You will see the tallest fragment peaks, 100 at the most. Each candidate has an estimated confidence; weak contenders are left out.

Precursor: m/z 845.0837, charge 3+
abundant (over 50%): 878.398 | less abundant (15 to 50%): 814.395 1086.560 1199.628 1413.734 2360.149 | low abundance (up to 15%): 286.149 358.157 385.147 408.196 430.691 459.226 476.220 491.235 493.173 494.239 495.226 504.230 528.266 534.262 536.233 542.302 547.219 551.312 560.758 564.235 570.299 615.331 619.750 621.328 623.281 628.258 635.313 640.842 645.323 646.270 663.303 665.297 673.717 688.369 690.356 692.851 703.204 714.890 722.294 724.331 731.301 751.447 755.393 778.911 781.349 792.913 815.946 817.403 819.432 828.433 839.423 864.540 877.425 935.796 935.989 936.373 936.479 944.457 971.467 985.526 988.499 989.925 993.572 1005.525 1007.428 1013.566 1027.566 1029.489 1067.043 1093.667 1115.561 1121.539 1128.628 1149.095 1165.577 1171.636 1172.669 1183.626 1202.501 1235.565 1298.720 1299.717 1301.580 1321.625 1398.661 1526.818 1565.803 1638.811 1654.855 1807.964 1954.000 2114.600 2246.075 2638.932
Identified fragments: y8 at 878.398, b14 at 1413.734, y8-64 at 814.395, b11 at 1086.560, b12 at 1199.628, y9 at 1007.428, y7 at 781.349, b15 at 1526.818, y19^2 at 1067.043, y11 at 1235.565, b10^2 at 494.239, y17^2 at 935.989, y6 at 724.331, b6 at 564.235, precursor-17^3 at 839.423, a6 at 536.233, a7 at 635.313, y18^2 at 985.526, b6-17 at 547.219, b7 at 663.303, a12 at 1171.636, b16-17 at 1638.811, b13 at 1298.720, y9-18^2 at 495.226, b7-17 at 646.270, int(DLE) at 358.157, y9^2 at 504.230, y5 at 623.281, y8-18^2 at 430.691, y20-17^2 at 1115.561, y17^2 13C at 936.479, y10^2 at 560.758, y4-17 at 459.226, b13-18^2 at 640.842, b16^2 at 828.433, b22-18^2 at 1121.539, b7-18 at 645.323, b20^2 at 1029.489, b15-17^2 at 755.393, b16-18^2 at 819.432
Proposed peptide: ATGGNYVPRAVLVDLEPGTM(+15.99)DSVR [confident]
Mods: oxidation on M20
Chemical formula: C108H177N31O37S
Calculated mass: 2532.2642 Da
Error: -13.8 ppm
Intensity explained: 67%
Bonds covered: 14 of 23
Neutral mass: 2532.229 Da
Order not shown by the fragments: A1-N5, P8-A10, D21-R24

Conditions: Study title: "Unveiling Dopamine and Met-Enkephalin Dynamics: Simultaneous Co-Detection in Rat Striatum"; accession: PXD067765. Species: Rattus norvegicus. Sample details: material: striatal slice releasate; extract: C18 microbead capture. Protease digestion: not performed. Spectrometer: timsTOF Pro 2.